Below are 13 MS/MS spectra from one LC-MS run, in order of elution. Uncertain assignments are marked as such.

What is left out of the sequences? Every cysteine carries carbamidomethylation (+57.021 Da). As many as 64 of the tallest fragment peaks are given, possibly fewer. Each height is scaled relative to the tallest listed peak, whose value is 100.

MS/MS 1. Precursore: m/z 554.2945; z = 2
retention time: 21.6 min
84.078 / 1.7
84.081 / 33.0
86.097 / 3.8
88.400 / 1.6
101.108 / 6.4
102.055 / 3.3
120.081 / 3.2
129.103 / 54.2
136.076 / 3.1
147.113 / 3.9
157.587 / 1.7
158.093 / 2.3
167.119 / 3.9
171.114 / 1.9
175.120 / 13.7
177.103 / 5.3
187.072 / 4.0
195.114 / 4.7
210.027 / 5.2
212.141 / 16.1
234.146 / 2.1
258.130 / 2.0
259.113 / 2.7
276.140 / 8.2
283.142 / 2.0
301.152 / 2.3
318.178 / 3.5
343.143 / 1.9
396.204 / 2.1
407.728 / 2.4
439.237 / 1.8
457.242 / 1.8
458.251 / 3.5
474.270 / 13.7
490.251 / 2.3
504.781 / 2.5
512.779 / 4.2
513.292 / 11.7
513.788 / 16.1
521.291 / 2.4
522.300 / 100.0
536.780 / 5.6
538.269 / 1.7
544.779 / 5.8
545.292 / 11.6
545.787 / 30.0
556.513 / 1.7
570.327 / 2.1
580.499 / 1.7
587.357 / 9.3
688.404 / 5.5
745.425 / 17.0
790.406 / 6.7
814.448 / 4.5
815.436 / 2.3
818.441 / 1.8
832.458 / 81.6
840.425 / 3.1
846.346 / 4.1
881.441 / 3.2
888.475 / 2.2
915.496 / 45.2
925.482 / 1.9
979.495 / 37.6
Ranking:
  KM[Oxidation]SGTIGVE[Methyl]R, probability 90%
Fragment annotation: 522.300 (p-CH4SO++), 832.458 (y8), 915.496 (y9-CH4SO), 979.495 (y9), 84.081 (immonium K-NH3), 545.787 (p-NH3++), 745.425 (y7), 212.141 (b2-CH4SO), 474.270 (y4), 175.120 (y1), 545.292 (p-H2O++), 587.357 (y5), 276.140 (b2), 101.108 (a1), 688.404 (y6), 814.448 (y8-H2O), 86.097 (immonium L/I), 458.251 (y9-CH4SO++), 318.178 (y2), 259.113 (b2-NH3), 407.728 (y8-H2O++), 301.152 (y2-NH3), 815.436 (y8-NH3), 158.093 (y1-NH3), 490.251 (y9++), 570.327 (y5-NH3), 258.130 (b2-H2O), 171.114 (IG internal), 457.242 (y4-NH3)

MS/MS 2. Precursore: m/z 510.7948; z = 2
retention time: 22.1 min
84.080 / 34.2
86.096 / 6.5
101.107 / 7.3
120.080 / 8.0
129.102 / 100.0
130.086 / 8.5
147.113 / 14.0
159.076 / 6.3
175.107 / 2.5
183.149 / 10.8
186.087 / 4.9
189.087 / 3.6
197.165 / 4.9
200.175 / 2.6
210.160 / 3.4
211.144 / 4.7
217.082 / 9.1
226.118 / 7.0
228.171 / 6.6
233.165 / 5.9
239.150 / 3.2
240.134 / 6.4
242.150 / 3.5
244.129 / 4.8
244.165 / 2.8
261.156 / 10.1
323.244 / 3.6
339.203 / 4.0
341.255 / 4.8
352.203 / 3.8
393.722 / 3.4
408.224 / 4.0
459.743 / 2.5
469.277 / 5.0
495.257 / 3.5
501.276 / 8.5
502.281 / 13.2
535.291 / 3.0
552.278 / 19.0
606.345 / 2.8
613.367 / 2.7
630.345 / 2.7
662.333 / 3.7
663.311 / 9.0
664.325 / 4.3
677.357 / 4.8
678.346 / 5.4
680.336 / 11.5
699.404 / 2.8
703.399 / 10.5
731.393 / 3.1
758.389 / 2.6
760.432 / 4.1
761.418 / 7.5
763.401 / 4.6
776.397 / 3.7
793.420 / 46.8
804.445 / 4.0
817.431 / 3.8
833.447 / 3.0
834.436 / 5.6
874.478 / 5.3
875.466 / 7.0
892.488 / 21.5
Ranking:
  KVLQGSFNK, probability 99%
Fragment annotation: 129.102 (y1-H2O), 793.420 (y7), 84.080 (immonium K-NH3), 892.488 (y8), 552.278 (y5), 147.113 (y1), 502.281 (p-NH3++), 680.336 (y6), 261.156 (y2), 663.311 (y6-NH3), 130.086 (y1-NH3), 120.080 (immonium F), 101.107 (a1), 875.466 (y8-NH3), 228.171 (b2), 86.096 (immonium L/I), 874.478 (b8), 186.087 (QG internal), 244.129 (y2-NH3), 341.255 (b3), 211.144 (b2-NH3), 760.432 (b7), 408.224 (y3), 776.397 (y7-NH3), 323.244 (b3-H2O), 495.257 (y4), 242.150 (LQ internal), 210.160 (b2-H2O), 613.367 (b6), 200.175 (a2)

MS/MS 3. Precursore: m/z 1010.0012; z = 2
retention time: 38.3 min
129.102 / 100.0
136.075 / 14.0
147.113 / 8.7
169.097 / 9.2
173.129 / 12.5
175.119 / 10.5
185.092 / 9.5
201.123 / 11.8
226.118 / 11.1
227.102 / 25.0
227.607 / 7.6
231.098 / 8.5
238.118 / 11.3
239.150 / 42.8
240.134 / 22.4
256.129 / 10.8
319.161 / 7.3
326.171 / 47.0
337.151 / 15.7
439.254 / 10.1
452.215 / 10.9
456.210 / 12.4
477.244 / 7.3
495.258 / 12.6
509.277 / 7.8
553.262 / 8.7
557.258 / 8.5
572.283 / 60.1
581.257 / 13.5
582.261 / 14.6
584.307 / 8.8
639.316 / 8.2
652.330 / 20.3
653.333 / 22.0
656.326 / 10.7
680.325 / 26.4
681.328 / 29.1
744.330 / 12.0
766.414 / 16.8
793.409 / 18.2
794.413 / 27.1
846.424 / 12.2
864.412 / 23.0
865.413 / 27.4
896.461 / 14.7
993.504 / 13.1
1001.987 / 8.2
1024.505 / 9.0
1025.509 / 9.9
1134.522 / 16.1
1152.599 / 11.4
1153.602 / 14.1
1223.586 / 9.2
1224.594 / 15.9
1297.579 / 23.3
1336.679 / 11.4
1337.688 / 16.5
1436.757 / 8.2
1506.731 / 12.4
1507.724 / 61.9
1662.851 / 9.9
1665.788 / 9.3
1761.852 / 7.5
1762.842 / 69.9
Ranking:
  QKPSAPLYYNLGN[Deamidated]AYYR, probability 98%
Fragment annotation: 1762.842 (y15), 1507.724 (y12), 572.283 (y4), 239.150 (b2-H2O), 1297.579 (y10), 240.134 (b2-NH3), 1134.522 (y9), 136.075 (immonium Y), 495.258 (b5-NH3), 744.330 (y6), 238.118 (PSA-H2O internal), 256.129 (PSA internal), 175.119 (y1), 1665.788 (y14)

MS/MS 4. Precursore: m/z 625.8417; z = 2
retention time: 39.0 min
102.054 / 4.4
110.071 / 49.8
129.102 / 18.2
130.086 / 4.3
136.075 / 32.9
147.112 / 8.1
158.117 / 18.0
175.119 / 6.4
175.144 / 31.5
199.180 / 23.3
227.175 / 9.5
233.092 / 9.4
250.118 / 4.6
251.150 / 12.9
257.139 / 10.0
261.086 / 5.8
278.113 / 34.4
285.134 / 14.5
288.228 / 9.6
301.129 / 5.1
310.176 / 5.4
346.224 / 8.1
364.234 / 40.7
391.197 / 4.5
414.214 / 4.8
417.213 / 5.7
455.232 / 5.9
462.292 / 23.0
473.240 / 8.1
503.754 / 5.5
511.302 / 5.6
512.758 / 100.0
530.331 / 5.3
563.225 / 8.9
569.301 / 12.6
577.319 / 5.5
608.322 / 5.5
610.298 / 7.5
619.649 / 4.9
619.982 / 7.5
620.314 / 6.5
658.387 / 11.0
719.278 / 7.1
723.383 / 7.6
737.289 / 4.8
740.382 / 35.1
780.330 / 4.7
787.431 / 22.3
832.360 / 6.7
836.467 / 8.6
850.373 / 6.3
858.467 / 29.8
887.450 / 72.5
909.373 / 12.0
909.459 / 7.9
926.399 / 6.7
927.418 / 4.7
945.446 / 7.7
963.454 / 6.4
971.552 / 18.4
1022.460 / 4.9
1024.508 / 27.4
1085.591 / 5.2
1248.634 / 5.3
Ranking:
  YNLAEQELLR selected as M+2, probability 90%
Fragment annotation: 278.113 (b2), 136.075 (immonium Y), 858.467 (y7), 787.431 (y6), 971.552 (y8), 658.387 (y5), 175.119 (y1), 261.086 (b2-NH3), 530.331 (y4), 1085.591 (y9), 250.118 (a2), 391.197 (b3), 102.054 (immonium E)

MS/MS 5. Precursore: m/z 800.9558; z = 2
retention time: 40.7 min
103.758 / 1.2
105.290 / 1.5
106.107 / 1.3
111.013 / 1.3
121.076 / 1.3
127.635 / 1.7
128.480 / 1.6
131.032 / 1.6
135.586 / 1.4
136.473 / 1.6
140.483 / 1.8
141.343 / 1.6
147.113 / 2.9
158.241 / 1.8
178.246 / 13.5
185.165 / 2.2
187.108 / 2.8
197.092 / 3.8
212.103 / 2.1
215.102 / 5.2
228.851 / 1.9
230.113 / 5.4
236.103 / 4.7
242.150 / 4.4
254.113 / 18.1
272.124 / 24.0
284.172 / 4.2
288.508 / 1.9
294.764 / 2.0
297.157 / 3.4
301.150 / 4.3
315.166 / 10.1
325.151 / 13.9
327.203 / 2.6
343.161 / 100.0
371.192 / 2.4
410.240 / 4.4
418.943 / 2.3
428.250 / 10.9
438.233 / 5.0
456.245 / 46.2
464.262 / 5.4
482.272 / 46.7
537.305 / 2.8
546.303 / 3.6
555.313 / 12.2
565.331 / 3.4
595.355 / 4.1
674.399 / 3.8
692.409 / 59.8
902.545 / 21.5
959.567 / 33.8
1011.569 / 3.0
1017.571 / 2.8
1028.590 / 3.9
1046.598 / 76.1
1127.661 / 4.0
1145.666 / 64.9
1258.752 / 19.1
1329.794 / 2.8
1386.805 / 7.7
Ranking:
  [Acetyl]-ATGAIVSGPIPLPTHK, probability 85%
  none of these, probability 15%
Fragment annotation: 343.161 (b4), 1046.598 (y10), 1145.666 (y11), 692.409 (y6), 482.272 (y4), 456.245 (b5), 959.567 (y9), 272.124 (b3), 902.545 (y8), 1258.752 (y12), 254.113 (b3-H2O), 325.151 (b4-H2O), 555.313 (b6), 428.250 (a5), 315.166 (a4), 1386.805 (y14), 230.113 (TGA internal), 464.262 (y4-H2O), 215.102 (b2), 438.233 (b5-H2O), 242.150 (GAI internal), 284.172 (y2), 595.355 (y5), 1127.661 (y11-H2O), 1028.590 (y10-H2O), 197.092 (b2-H2O), 674.399 (y6-H2O), 546.303 (PLPTH internal), 147.113 (y1), 187.108 (a2), 537.305 (b6-H2O), 1329.794 (y13), 212.103 (TGA-H2O internal)

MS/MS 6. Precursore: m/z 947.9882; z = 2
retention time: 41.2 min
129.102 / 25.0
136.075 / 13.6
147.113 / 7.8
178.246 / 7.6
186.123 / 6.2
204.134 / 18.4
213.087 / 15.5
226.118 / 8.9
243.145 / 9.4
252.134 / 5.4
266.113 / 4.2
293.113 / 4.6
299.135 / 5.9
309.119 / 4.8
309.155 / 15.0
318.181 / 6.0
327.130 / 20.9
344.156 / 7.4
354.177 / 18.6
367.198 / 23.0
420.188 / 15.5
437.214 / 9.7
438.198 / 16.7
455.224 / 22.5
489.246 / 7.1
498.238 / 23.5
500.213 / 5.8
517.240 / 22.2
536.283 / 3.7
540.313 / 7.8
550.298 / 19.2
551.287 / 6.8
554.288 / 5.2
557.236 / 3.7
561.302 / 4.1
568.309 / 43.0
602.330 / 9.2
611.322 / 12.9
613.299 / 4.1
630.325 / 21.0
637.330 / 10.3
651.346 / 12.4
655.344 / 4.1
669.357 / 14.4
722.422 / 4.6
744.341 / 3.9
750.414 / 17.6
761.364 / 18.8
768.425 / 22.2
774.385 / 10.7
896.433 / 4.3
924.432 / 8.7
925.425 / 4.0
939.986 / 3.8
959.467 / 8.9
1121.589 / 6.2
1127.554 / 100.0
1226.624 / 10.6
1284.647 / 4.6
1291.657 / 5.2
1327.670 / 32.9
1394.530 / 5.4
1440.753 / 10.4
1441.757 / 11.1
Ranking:
  [Delta:H(2)C(2)]-EGNKITVPAGQYIMYGK, probability 85%
  none of these, probability 15%
Fragment annotation: 1127.554 (y10), 568.309 (b5), 1327.670 (y12), 129.102 (y1-H2O), 498.238 (y4), 367.198 (y3), 455.224 (b4), 517.240 (PAGQY internal), 768.425 (b7), 630.325 (PAGQYI internal), 327.130 (b3), 550.298 (b5-H2O), 354.177 (PAGQ internal), 204.134 (y2), 750.414 (b7-H2O), 438.198 (b4-NH3), 213.087 (b2), 420.188 (AGQY internal), 669.357 (b6), 136.075 (immonium Y), 611.322 (y5), 651.346 (b6-H2O), 1441.757 (y13 isotope), 774.385 (y6), 1226.624 (y11), 1440.753 (y13), 437.214 (b4-H2O), 243.145 (NK internal), 959.467 (y8), 226.118 (PAG internal), 147.113 (y1), 540.313 (a5), 551.287 (b5-NH3), 186.123 (y2-H2O), 1121.589 (b11), 299.135 (a3), 309.119 (b3-H2O), 1284.647 (b12), 561.302 (b11++)

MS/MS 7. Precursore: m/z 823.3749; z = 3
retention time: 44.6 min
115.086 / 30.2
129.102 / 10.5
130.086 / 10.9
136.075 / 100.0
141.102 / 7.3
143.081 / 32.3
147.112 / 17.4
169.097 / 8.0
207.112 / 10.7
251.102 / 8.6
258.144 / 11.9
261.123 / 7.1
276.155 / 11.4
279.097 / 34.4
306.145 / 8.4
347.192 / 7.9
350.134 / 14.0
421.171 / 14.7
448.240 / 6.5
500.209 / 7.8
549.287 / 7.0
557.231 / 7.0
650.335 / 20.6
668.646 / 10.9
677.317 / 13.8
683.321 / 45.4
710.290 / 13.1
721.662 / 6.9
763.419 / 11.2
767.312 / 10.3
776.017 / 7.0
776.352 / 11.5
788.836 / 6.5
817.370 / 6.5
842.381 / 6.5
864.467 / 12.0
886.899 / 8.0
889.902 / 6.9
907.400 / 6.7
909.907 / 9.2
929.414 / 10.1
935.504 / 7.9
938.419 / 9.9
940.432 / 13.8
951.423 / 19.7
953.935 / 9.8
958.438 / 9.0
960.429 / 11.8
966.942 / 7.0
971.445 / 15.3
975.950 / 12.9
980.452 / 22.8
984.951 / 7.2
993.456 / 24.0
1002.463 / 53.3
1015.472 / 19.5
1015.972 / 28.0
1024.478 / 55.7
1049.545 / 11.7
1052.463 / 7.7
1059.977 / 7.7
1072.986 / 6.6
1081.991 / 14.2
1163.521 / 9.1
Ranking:
  AAYDPATNTLTFDNATITTTAEK + a calcium ion in place of two protons (+37.947 Da) (site open), probability 90%
Fragment annotation: 136.075 (immonium Y), 1024.478 (y19++), 279.097 (YD internal), 143.081 (b2), 115.086 (a2), 1015.972 (y19-NH3++), 650.335 (y6), 1015.472 (y19-H2O++), 147.112 (y1), 421.171 (b4), 1081.991 (y20++), 350.134 (AYD internal), 940.432 (y17++), 975.950 (y18++), 864.467 (y8), 258.144 (y2-H2O), 1049.545 (y10), 776.352 (y21+++ isotope), 276.155 (y2), 763.419 (y7), 130.086 (y1-NH3), 129.102 (y1-H2O), 1163.521 (y21++), 251.102 (YD-CO internal), 306.145 (b3), 169.097 (PA internal), 935.504 (y9), 347.192 (y3), 500.209 (b5-H2O), 141.102 (PA-CO internal), 549.287 (y5), 776.017 (y21+++), 966.942 (y18-H2O++), 721.662 (y20+++), 889.902 (y16++), 1072.986 (y20-H2O++), 448.240 (y4), 817.370 (p-H2O+++)

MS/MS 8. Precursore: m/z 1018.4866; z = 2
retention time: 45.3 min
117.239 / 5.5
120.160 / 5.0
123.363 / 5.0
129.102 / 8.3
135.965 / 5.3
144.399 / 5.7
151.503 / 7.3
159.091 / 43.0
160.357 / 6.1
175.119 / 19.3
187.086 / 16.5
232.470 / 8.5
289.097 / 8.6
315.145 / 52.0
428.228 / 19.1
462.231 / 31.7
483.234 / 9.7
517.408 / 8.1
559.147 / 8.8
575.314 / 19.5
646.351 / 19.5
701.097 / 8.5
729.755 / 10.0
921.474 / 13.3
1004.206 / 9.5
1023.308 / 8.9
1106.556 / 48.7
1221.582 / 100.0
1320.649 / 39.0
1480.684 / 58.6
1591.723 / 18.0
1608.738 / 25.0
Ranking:
  GAWIQCVN[Deamidated]GQFQAIGTER, probability 99%
Fragment annotation: 1221.582 (y11), 1480.684 (y13), 315.145 (b3), 1106.556 (y10), 159.091 (immonium W), 1320.649 (y12), 462.231 (y4), 1608.738 (y14), 575.314 (y5), 646.351 (y6), 175.119 (y1), 428.228 (b4), 1591.723 (y14-NH3), 921.474 (y8), 289.097 (QC internal)

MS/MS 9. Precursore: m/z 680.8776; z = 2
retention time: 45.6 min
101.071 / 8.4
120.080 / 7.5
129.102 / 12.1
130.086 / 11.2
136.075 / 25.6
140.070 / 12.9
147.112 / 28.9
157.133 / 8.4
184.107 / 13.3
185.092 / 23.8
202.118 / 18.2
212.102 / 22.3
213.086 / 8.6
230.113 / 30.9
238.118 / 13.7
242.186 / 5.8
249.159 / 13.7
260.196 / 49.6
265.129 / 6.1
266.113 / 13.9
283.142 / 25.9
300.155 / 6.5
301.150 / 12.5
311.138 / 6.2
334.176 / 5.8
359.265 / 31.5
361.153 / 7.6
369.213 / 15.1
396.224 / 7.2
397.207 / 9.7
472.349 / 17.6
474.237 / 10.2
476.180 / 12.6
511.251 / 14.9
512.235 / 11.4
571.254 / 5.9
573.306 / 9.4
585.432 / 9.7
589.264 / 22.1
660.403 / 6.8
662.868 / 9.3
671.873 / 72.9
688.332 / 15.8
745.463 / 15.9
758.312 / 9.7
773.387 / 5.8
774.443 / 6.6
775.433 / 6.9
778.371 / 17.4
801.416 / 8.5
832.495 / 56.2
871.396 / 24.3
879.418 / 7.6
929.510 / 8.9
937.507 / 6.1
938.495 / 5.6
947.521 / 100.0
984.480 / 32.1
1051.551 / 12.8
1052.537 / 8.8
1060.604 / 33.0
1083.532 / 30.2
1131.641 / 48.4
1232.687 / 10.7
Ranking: unknown

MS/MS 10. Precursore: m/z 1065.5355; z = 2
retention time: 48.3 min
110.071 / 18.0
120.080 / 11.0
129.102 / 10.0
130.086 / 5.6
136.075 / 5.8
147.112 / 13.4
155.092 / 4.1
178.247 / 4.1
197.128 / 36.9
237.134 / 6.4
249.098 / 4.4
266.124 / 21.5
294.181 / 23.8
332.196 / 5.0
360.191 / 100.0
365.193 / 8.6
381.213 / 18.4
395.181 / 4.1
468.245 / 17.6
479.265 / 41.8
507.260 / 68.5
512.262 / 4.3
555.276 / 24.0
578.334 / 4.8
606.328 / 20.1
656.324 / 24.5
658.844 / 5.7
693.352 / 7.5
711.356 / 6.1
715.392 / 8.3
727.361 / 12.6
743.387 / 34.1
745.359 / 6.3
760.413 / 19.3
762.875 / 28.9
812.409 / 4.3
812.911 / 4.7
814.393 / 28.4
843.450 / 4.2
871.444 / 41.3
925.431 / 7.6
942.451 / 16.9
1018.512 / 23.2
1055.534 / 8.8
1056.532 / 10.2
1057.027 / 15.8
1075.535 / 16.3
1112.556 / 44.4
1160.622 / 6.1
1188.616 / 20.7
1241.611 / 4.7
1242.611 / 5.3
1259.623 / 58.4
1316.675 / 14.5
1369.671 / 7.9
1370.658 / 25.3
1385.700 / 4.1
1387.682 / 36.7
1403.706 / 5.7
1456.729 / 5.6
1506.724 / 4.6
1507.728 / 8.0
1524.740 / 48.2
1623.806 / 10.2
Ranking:
  [Delta:H(2)C(2)]-LGYFVHQFGLQSATSSSFK, probability 85%
  none of these, probability 15%
Fragment annotation: 360.191 (b3), 507.260 (b4), 1259.623 (y12), 1524.740 (y14), 1112.556 (y11), 479.265 (a4), 871.444 (b7), 197.128 (b2), 1387.682 (y13), 743.387 (b6), 762.875 (y14++), 814.393 (y8), 1370.658 (y13-NH3), 656.324 (y6), 555.276 (y5), 294.181 (y2), 1018.512 (b8), 266.124 (HQ internal), 1188.616 (b10), 606.328 (b5), 381.213 (y3), 110.071 (immonium H), 468.245 (y4), 942.451 (y9), 1075.535 (b9), 1057.027 (p-NH3++), 1316.675 (b11), 147.112 (y1), 727.361 (y7), 120.080 (immonium F), 1056.532 (p-H2O++), 1623.806 (y15), 129.102 (y1-H2O), 1055.534 (y10), 365.193 (VHQ internal), 715.392 (a6), 1507.728 (y14-NH3), 1369.671 (y13-H2O), 925.431 (y9-NH3), 693.352 (b12-H2O++), 237.134 (VH internal), 1160.622 (a10), 136.075 (immonium Y), 658.844 (b11++), 1403.706 (b12), 1456.729 (b13-H2O), 130.086 (y1-NH3), 1242.611 (y12-H2O isotope), 332.196 (a3), 578.334 (a5), 1241.611 (y12-H2O), 812.911 (y15++ isotope), 1506.724 (y14-H2O), 512.262 (FVHQ internal), 812.409 (y15++), 843.450 (a7), 1385.700 (b12-H2O)

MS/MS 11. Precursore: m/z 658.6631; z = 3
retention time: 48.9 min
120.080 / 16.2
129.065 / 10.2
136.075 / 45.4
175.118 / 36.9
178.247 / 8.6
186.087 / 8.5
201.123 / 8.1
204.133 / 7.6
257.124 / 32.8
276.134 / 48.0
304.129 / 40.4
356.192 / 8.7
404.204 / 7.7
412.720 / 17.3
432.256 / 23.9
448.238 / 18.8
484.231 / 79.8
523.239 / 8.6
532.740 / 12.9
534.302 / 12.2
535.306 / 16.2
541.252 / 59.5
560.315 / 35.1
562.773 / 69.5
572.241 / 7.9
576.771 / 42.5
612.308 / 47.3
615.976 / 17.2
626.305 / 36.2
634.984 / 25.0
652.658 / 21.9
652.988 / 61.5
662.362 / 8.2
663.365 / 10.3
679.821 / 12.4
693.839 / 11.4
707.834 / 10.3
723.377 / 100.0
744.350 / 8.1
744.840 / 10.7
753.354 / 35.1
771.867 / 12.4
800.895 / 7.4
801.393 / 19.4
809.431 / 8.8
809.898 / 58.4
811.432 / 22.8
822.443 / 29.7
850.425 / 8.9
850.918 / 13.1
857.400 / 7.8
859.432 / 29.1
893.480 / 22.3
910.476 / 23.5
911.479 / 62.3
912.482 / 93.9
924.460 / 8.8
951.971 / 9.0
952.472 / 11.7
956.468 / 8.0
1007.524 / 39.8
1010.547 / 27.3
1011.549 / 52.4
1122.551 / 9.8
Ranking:
  AGQVLFVVDNAVYQSAVR and a calcium ion in place of two protons (+37.947 Da), position not fixed by the fragments, probability 90%
Fragment annotation: 723.377 (y6), 652.988 (p-NH3+++), 809.898 (y14++), 136.075 (immonium Y), 1007.524 (y9), 175.118 (y1), 753.354 (y13++), 560.315 (y5), 257.124 (b3), 822.443 (y7), 859.432 (y15++), 634.984 (y17+++), 432.256 (y4), 893.480 (y8), 652.658 (p-H2O+++), 615.976 (y16+++), 120.080 (immonium F), 850.918 (y15-NH3++), 679.821 (y12++), 952.472 (y17++ isotope), 744.840 (y13-NH3++), 129.065 (b2), 951.971 (y17++), 850.425 (y15-H2O++), 356.192 (b4), 186.087 (GQ internal), 744.350 (y13-H2O++), 572.241 (y10-NH3++), 800.895 (y14-H2O++)

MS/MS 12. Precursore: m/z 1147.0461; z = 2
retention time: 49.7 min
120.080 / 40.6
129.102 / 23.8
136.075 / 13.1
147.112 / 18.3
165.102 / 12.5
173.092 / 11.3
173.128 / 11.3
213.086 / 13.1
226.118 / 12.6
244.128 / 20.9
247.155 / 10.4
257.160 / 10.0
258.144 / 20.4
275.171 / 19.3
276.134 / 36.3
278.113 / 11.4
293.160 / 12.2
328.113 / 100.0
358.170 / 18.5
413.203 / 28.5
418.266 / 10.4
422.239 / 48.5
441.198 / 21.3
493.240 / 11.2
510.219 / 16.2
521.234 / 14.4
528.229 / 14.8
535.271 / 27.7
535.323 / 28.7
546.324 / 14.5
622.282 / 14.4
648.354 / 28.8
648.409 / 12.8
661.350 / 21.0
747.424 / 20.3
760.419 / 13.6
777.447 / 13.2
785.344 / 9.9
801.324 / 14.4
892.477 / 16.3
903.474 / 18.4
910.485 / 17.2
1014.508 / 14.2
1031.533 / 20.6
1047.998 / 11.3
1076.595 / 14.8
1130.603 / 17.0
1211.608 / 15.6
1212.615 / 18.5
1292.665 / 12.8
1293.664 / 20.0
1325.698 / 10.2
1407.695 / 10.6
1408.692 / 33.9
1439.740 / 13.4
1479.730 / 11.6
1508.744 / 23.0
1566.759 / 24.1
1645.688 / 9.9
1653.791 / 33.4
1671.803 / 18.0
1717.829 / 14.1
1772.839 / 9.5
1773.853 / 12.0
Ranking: no confident match

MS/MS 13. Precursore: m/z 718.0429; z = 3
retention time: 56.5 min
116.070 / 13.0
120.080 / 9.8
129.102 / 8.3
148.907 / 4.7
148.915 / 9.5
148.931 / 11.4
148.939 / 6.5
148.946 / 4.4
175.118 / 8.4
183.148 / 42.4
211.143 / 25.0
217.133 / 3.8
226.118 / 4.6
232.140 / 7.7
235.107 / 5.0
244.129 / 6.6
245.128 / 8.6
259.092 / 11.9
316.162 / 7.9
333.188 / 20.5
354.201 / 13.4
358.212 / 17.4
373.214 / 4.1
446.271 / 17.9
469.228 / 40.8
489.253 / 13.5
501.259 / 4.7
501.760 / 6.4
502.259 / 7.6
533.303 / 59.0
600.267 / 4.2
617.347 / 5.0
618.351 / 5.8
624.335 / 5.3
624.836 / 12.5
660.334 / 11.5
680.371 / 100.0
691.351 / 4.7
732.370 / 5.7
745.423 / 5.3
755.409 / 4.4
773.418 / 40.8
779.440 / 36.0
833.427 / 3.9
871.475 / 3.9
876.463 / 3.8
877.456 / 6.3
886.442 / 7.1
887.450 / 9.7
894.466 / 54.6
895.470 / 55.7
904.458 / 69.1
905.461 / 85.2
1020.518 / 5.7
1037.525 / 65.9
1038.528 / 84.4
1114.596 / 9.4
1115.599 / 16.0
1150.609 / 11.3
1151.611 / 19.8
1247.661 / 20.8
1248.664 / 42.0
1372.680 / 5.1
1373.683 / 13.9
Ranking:
  KEACTLTVPAGSKQAYLASR selected as M+1, probability 80%
  none of these, probability 20%
Fragment annotation: 680.371 (y6), 1248.664 (y12), 333.188 (y3), 1151.611 (y11), 446.271 (y4), 624.836 (y12++), 175.118 (y1), 316.162 (y3-NH3)

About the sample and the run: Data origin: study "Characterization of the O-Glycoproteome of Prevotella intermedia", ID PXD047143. Sample: Prevotella intermedia ATCC 25611 = DSM 20706. Experimental condition: strain: ATCC 25611. The peptides result from digestion with trypsin. What were the spectra measured on? Orbitrap Fusion Lumos.